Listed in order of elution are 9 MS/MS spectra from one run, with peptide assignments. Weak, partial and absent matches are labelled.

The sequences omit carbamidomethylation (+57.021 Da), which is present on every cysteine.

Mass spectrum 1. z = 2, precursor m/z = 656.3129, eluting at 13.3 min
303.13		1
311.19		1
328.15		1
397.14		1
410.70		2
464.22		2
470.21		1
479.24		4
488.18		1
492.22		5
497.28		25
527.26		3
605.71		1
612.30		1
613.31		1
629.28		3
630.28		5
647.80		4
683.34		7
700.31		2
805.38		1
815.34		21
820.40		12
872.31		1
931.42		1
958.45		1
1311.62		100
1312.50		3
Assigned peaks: 1311.62 is precursor, 497.28 is y5, 815.34 is b8, 820.40 is y8, 683.34 is y7, 492.22 is b5, 479.24 is y9(2+), 647.80 is precursor-NH3(2+), 629.28 is b6, 410.70 is y8(2+), 464.22 is a5, 700.31 is b7, 612.30 is y6
ID: TN[Ammonia-loss]GVHHADPAPGR 0.35

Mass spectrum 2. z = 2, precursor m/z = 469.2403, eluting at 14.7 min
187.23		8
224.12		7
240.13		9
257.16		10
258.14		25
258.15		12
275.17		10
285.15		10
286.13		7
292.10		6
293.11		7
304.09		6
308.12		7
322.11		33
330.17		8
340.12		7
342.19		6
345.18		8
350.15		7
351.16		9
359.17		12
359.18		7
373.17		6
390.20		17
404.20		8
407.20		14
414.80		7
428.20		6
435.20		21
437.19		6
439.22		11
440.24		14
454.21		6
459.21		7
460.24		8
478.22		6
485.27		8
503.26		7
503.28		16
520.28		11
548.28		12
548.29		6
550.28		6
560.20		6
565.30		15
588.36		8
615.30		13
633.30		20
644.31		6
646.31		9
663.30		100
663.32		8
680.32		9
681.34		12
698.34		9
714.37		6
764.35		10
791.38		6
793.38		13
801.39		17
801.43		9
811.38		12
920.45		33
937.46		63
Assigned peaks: 663.30 is b6, 322.11 is b3, 435.20 is b4, 390.20 is y3, 503.28 is y4, 407.20 is a4, 258.15 is y2-NH3, 275.17 is y2, 257.16 is y2-H2O, 485.27 is y4-H2O, 460.24 is precursor-H2O(2+), 548.29 is b5, 791.38 is b7, 373.17 is y3-NH3, 714.37 is y6-NH3
ID: HS[Dehydrated]DIIDQK 0.55 / HSD[Dehydrated]IIDQK 0.25

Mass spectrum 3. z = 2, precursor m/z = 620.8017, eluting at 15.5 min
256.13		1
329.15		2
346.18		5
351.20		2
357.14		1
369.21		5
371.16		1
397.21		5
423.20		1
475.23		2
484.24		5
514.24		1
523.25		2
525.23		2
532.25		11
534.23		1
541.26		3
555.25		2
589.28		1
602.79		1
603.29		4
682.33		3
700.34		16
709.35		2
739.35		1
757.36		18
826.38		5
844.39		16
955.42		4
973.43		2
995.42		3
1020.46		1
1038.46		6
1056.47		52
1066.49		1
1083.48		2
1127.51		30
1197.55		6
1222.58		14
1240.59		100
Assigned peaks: 1240.59 is precursor, 1056.47 is y12, 1127.51 is y13, 757.36 is y9, 700.34 is y8, 844.39 is y10, 532.25 is y6, 1038.46 is y12-H2O, 369.21 is a4, 397.21 is b4, 826.38 is y10-H2O, 484.24 is b5, 346.18 is y4, 603.29 is y7, 955.42 is y11-H2O, 541.26 is b6, 682.33 is y8-H2O, 475.23 is y5, 709.35 is b8, 555.25 is y13-H2O(2+), 973.43 is y11, 523.25 is b6-H2O, 739.35 is y9-H2O, 514.24 is y6-H2O, 371.16 is internal AT[Dehydrated]ES
ID: LAT[Dehydrated]ESGPAGEGGGR 0.85

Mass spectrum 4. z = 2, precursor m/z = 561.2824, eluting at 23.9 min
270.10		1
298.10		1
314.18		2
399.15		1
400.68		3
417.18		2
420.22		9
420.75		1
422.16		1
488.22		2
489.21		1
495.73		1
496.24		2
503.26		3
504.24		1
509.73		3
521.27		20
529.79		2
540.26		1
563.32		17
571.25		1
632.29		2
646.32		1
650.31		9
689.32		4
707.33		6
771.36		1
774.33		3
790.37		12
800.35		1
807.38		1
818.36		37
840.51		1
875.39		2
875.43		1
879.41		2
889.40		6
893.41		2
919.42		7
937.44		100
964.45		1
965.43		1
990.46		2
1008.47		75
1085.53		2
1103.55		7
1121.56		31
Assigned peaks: 937.44 is y9, 1008.47 is y10, 1121.56 is precursor, 521.27 is y5, 790.37 is y8, 650.31 is y6, 420.22 is y4, 919.42 is y9-H2O, 707.33 is y7, 689.32 is y7-H2O, 503.26 is y5-H2O, 990.46 is y10-H2O, 632.29 is y6-H2O, 495.73 is y10-H2O(2+), 771.36 is b8-H2O, 504.24 is y5-NH3
ID: IAFT[Dehydrated]GETSTGR 0.90

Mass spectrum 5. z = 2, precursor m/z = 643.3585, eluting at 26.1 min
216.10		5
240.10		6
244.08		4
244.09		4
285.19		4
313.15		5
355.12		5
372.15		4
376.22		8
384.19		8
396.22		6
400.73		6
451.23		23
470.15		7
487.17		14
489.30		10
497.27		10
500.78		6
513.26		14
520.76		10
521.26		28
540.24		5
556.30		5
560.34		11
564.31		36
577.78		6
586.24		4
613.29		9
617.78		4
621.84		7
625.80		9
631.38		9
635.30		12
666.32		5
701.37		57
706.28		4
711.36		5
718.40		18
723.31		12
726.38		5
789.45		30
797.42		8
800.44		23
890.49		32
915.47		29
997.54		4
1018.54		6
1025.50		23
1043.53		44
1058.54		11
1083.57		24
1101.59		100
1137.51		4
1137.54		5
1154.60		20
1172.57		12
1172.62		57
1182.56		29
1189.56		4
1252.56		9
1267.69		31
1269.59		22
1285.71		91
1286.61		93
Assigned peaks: 1101.59 is y12, 1285.71 is precursor, 1172.62 is y13, 890.49 is y10, 789.45 is y9, 1083.57 is y12-H2O, 1154.60 is y13-H2O, 718.40 is y8, 560.34 is y6, 489.30 is y5, 497.27 is b5, 631.38 is y7, 797.42 is b9, 376.22 is y4, 384.19 is internal AT[Dehydrated]QT, 396.22 is b4, 500.78 is y11-H2O(2+), 1018.54 is y11, 726.38 is b8
ID: LAT[Dehydrated]QTASAALASAK 0.90

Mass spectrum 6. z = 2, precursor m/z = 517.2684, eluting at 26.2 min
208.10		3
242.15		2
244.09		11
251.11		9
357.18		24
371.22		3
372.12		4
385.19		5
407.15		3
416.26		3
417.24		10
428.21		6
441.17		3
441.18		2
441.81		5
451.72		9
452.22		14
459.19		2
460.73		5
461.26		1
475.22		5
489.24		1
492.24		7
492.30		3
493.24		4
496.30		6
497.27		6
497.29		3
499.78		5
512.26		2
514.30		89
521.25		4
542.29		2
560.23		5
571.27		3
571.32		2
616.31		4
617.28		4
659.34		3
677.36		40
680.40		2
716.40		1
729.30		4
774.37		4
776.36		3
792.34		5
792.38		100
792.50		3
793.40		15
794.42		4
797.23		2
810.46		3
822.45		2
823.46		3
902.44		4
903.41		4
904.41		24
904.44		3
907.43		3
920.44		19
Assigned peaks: 792.38 is y6, 514.30 is y4, 677.36 is y5, 357.18 is b3, 920.44 is y7, 452.22 is y7-NH3(2+), 244.09 is internal QD, 417.24 is y3, 451.72 is y7-H2O(2+), 497.27 is y4-NH3, 496.30 is y4-H2O, 460.73 is y7(2+), 902.44 is y7-H2O, 903.41 is y7-NH3, 774.37 is y6-H2O, 617.28 is b5, 407.15 is internal QDY, 659.34 is y5-H2O, 242.15 is b2, 489.24 is internal DYPL
ID: LQDYPLER 0.99

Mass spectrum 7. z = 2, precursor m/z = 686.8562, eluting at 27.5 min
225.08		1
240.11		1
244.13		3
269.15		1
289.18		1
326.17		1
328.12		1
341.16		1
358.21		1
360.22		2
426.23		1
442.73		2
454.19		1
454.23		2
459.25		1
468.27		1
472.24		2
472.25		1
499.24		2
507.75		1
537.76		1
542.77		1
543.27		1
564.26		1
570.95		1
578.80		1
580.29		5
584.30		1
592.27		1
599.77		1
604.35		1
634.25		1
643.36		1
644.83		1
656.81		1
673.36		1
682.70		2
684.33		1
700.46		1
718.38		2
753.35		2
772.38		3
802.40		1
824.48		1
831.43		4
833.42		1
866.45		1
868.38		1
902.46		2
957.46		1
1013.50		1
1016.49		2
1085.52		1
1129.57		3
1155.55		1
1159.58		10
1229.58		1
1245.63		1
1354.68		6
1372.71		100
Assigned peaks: 831.43 is y8, 1129.57 is y11, 244.13 is b2, 360.22 is y4, 902.46 is y9, 472.24 is y5-NH3, 753.35 is b7-H2O, 454.23 is b4-NH3, 1016.49 is y10, 442.73 is b8(2+), 866.45 is b8-H2O, 543.27 is b10(2+) iso1, 542.77 is b10(2+), 1155.55 is b11, 289.18 is y3, 1013.50 is b9
ID: KDLNANDLEAAAK 0.45 / KDLNANDIEAAAK 0.45

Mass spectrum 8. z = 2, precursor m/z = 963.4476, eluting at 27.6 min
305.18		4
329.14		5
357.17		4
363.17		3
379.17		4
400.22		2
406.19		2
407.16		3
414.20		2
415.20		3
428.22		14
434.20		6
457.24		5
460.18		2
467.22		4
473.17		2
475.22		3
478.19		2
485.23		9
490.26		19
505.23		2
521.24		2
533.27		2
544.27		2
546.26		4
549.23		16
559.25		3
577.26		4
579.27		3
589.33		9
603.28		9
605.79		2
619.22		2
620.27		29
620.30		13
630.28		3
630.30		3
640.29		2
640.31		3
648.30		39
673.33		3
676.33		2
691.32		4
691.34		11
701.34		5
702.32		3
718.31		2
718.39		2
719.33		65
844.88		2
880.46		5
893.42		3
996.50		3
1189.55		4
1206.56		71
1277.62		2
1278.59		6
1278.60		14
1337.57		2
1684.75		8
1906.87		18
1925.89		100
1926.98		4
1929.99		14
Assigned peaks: 1925.89 is precursor, 719.33 is b8, 648.30 is b7, 490.26 is y5, 428.22 is b5, 620.30 is a7, 691.34 is a8, 589.33 is y6, 485.23 is b6, 1684.75 is y16, 1278.59 is y12, 880.46 is y8, 457.24 is a6, 701.34 is b8-H2O, 467.22 is b6-H2O, 357.17 is b4, 305.18 is y3, 1189.55 is y11-H2O, 407.16 is internal DYQ, 630.28 is b7-H2O, 1337.57 is b13, 718.31 is internal PN[Deamidated]DYQV
ID: AAVDAGYAPN[Deamidated]DYQVGQTGK 0.95

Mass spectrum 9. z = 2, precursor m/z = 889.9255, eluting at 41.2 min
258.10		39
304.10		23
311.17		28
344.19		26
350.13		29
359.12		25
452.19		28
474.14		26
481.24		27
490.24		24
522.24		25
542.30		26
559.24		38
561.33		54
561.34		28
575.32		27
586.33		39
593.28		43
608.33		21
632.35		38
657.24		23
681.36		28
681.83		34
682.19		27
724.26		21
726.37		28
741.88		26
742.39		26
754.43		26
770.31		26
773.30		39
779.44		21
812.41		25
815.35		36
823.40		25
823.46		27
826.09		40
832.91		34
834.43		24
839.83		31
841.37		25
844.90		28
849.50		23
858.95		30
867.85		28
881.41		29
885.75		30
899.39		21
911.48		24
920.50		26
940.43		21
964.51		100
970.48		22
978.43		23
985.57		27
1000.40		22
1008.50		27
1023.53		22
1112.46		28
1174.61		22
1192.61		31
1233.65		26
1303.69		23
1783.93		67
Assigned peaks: 964.51 is y9, 561.33 is y5, 632.35 is y6, 815.35 is b7, 1192.61 is y11, 881.41 is precursor-NH3(2+), 1174.61 is y11-H2O, 779.44 is y7
ID: LDDNQ[Deamidated]DLANFAATLEK 0.35 / LDDN[Deamidated]QDLANFAATLEK 0.35

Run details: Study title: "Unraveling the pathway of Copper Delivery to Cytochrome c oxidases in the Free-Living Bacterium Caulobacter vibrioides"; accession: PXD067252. Organism of origin: Caulobacter vibrioides NA1000. The enzyme used for digestion was trypsin. Measured on timsTOF Pro.